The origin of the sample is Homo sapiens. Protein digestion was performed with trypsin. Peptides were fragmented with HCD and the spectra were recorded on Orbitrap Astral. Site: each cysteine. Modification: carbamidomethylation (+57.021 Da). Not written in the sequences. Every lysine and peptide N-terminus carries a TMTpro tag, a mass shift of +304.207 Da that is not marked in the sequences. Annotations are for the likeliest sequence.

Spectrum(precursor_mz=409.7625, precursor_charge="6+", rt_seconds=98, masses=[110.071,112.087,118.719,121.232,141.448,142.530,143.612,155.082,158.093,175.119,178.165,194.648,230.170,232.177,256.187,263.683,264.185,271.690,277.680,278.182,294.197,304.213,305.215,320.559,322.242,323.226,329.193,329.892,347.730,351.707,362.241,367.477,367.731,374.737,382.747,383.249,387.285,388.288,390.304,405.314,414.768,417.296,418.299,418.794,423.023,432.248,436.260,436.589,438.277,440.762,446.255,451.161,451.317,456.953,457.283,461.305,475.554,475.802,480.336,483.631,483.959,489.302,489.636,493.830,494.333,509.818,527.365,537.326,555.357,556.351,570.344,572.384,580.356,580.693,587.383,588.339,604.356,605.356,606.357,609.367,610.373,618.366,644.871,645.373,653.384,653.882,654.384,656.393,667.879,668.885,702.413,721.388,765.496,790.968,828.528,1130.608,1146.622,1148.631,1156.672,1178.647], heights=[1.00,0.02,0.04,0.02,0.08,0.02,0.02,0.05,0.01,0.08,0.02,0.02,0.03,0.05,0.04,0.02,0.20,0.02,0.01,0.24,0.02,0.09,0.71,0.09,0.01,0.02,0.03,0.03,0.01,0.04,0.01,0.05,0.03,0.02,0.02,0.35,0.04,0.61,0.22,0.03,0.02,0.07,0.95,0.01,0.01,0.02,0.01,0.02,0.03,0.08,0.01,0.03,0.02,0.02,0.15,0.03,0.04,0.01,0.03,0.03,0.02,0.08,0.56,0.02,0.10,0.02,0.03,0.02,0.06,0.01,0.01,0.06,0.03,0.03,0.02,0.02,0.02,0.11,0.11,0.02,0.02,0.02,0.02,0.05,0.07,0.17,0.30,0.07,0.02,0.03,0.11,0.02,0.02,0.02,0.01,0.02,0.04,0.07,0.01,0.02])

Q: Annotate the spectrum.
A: 175.119 is y1; 304.213 is y2^2; 347.730 is y3^2; 765.496 is y4; 383.249 is y4^2; 440.762 is y5^2; 438.277 is y6^3; 457.283 is y7^3; 489.636 is y8^3; 418.299 is b1; 555.357 is b2; 278.182 is b2^2; 494.333 is b3^2; 329.892 is b3^3; 362.241 is b4^3; 158.093 is y1-NH3; 374.737 is y4-NH3^2; 432.248 is y5-NH3^2; 390.304 is a1; 527.365 is a2; 155.082 is int PG; 587.383 is int KPG; 605.356 is int GKD; 702.413 is int PGKD; 110.071 is imm. H; 112.087 is imm. R-NH3; 305.215 is intact tag

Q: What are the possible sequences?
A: LHKPGKDASKR
Confidence: firm